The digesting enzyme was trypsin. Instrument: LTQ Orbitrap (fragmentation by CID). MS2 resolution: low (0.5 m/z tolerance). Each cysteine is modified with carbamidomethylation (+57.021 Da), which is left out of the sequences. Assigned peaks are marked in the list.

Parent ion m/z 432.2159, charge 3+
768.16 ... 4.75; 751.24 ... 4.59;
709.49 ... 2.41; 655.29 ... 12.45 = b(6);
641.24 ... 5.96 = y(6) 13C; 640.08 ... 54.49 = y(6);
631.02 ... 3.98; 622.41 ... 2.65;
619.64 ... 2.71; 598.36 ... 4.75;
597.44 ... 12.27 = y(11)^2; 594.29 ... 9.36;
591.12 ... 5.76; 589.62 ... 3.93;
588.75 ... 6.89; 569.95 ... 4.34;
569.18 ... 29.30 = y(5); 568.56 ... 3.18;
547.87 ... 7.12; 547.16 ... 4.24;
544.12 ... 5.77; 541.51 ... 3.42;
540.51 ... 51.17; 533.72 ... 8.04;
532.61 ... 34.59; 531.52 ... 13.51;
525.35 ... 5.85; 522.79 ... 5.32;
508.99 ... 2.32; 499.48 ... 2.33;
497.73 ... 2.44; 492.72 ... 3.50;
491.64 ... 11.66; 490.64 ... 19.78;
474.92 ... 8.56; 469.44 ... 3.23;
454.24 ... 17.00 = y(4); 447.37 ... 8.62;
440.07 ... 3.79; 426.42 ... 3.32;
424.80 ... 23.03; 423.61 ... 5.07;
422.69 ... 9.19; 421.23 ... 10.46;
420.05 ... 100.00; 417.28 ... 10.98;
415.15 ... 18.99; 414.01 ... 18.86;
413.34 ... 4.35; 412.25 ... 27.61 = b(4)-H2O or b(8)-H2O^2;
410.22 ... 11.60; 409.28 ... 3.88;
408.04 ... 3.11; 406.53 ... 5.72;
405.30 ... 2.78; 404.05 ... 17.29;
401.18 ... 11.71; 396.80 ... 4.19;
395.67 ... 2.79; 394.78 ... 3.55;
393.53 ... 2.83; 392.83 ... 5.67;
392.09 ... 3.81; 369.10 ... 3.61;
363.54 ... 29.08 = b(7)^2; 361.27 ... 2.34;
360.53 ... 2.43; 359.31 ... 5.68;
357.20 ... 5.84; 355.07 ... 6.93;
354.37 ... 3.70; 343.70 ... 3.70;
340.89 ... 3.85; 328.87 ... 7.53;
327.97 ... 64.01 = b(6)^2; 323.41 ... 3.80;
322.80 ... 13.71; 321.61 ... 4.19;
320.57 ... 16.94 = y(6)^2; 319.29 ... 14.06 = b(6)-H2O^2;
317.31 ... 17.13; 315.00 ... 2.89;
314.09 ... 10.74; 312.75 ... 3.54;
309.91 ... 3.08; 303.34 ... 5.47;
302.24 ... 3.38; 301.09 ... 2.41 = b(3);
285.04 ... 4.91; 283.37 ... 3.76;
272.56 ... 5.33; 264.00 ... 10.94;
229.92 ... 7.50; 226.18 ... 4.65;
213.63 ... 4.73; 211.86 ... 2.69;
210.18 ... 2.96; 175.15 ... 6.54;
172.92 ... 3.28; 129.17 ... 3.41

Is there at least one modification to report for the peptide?
Modifications to report: none.

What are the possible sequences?
TKAEPQADGSYK
Estimated probability: 99%

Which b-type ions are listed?
b3, b6 and b7.